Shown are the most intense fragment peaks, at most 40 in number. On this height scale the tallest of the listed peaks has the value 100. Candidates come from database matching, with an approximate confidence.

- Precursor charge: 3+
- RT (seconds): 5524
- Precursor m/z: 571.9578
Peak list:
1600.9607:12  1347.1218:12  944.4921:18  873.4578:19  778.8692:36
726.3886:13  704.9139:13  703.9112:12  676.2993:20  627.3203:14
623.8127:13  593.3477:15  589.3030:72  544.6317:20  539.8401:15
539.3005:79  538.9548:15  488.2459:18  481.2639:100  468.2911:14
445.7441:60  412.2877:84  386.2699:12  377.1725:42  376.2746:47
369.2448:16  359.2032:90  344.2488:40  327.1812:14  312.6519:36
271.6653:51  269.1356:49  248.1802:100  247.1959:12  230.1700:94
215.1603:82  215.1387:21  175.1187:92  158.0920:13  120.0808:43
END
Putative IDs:
1. [TMT6plex]-RC[Trioxidation]SEAFVREPSR	90%
Modifications: a TMT 6/10/11-plex tag on the N-terminus and trioxidation on C2
Cleavages seen: 8 of 11
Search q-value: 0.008
From protein: Carnitine O-palmitoyltransferase 2, mitochondrial (CPT2, P23786)
Measured neutral mass: 1712.852 Da
Residues whose order the peaks leave open: F6-R8, P10-S11
Peak identities:
mz,ion
120.0808,F immonium
158.0920,y1-NH3+
175.1187,y1+
230.1700,tag ion
269.1356,b2++
312.6519,b3++
359.2032,y3+
377.1725,b4++
386.2699,b1+
445.7441,y7++
481.2639,y8++
488.2459,y4+
589.3030,y10++
627.3203,y5-NH3+
726.3886,y6-NH3+
873.4578,y7-NH3+
944.4921,y8-NH3+

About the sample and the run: Material from Homo sapiens was analysed. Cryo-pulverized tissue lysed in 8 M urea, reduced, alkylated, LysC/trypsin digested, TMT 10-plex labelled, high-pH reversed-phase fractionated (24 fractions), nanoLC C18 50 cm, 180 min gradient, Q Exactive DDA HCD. The sample: material: lung tissue; clinical group: never-smoker lung adenocarcinoma without EGFR or ALK alteration; extract: tryptic peptides, high-pH reversed-phase fraction, global proteome; fraction: 19. Cleavage enzyme: trypsin. Recorded with HCD fragmentation (instrument: Q Exactive).